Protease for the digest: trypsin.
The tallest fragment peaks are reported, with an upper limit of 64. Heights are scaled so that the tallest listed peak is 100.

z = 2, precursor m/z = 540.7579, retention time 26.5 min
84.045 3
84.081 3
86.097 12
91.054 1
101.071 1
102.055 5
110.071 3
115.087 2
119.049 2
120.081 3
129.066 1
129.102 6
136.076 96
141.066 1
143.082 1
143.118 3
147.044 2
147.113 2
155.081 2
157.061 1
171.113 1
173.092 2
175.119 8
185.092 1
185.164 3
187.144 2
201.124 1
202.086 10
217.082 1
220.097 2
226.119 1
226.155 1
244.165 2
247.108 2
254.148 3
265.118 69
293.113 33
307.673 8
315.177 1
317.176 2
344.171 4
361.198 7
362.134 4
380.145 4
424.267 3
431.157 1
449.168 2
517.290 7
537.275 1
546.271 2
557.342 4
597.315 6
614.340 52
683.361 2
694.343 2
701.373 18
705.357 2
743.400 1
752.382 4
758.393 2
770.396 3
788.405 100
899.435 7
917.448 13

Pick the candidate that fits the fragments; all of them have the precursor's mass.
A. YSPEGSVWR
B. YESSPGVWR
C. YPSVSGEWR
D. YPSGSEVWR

YESSPGVWR, option B. b and y ions that find a matching peak: 3 for A, 10 for B, 3 for C and 3 for D.

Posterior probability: 0.99
Fragment assignments:
175.119 → y1+
361.198 → y2+
517.290 → y4+
614.340 → y5+
307.673 → y5++
701.373 → y6+
788.405 → y7+
917.448 → y8+
293.113 → b2+
380.145 → b3+
344.171 → y2-NH3+
597.315 → y5-NH3+
683.361 → y6-H2O+
770.396 → y7-H2O+
899.435 → y8-H2O+
362.134 → b3-H2O+
449.168 → b4-H2O+
265.118 → a2+
155.081 → int(PG)
185.092 → int(SP)
217.082 → int(ES)
254.148 → int(PGV)
84.045 → imm(E-H2O)
102.055 → imm(E)
136.076 → imm(Y)